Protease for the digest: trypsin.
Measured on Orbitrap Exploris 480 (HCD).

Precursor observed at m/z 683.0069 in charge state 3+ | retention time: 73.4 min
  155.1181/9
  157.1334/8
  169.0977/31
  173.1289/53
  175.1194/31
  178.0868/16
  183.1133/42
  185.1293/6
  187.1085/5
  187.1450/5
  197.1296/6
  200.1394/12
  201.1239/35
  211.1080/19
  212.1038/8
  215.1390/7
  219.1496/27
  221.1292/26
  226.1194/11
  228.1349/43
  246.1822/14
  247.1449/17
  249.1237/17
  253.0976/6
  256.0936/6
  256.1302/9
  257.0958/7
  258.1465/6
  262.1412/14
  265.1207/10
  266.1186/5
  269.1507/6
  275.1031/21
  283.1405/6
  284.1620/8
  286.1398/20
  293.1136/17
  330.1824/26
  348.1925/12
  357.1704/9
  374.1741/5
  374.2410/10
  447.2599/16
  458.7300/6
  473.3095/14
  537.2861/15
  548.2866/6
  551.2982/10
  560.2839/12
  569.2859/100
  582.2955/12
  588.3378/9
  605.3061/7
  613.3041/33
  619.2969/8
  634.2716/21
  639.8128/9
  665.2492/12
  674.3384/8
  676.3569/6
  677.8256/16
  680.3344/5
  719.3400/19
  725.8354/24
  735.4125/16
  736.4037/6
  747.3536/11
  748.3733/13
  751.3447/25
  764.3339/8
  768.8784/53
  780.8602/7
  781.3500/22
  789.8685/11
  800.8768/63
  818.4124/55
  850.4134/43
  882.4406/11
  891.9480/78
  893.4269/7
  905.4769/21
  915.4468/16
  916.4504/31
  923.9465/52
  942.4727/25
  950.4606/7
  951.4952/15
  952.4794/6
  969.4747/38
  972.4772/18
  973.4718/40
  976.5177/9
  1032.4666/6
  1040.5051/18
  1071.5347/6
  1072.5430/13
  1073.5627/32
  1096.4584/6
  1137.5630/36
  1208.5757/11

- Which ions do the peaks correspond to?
  175.1194 y(1) | 551.2982 y(4) | 680.3344 y(5) | 613.3041 y(9)(2+) | 677.8256 y(10)(2+) | 751.3447 y(11)(2+) | 800.8768 y(12)(2+) | 850.4134 y(13)(2+) | 923.9465 y(14)(2+) | 201.1239 b(2) | 348.1925 b(3) | 447.2599 b(4) | 1208.5757 y(9)-17 | 719.3400 y(11)-64(2+) | 768.8784 y(12)-64(2+) | 818.4124 y(13)-64(2+) | 891.9480 y(14)-64(2+) | 183.1133 b(2)-18 | 330.1824 b(3)-18 | 173.1289 a(2)

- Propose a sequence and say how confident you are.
  VTFVVM(+15.99)EPYREEYVNR (prob. 99%)
Probably mixed in: INPASM(+15.99)FDVQVK, 2+, precursor 682.85. Ions: 228.1349 b(2) | 246.1822 y(2) | 374.2410 y(3) | 473.3095 y(4) | 588.3378 y(5) | 882.4406 y(7) | 969.4747 y(8) | 1040.5051 y(9) | 1137.5630 y(10)